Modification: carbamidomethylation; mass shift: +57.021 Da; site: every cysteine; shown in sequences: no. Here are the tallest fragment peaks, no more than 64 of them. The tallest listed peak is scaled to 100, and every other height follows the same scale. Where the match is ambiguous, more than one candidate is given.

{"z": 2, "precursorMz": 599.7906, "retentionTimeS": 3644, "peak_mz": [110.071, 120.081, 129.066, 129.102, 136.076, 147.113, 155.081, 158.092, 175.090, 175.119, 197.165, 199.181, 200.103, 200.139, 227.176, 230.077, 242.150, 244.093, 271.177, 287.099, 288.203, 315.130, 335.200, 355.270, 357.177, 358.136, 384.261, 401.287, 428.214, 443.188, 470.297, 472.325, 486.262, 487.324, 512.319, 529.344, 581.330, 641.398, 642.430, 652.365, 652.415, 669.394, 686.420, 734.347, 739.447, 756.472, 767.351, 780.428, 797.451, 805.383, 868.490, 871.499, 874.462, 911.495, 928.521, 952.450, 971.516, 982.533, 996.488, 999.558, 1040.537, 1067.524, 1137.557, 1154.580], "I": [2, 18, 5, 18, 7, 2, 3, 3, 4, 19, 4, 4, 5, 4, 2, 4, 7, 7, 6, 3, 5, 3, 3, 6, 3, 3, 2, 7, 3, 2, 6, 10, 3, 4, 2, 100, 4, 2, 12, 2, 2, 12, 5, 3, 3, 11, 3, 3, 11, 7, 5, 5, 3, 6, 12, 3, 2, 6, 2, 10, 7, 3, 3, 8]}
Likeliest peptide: MAEDLTDYLK
How sure: high, 90%
Molecular formula: C52H83N11O19S
Calculated monoisotopic mass: 1197.5587 Da
Share of listed intensity explained: 8%
Bonds covered: 3 of 9
Residues whose order the peaks leave open: E3-L9
Annotation: 129.102 [y1-H2O]; 136.076 [imm. Y]; 175.090 [a2]; 1067.524 [y9]; 147.113 [y1]; 996.488 [y8]
Probable co-eluting peptide: KLLDQAQAGDNIGALLR [z=3] - 175.119 [y1]; 288.203 [y2]; 355.270 [b3]; 401.287 [y3]; 470.297 [b4]; 472.325 [y4]; 529.344 [y5]; 642.430 [y6]; 669.394 [b6]; 756.472 [y7]; 797.451 [b7]; 868.490 [b8]; 871.499 [y8]; 928.521 [y9]; 999.558 [y10]; 1040.537 [b10]; 1154.580 [b11]

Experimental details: Cleaved with trypsin. Tandem mass spectra were obtained on Orbitrap Exploris 480 by means of HCD fragmentation.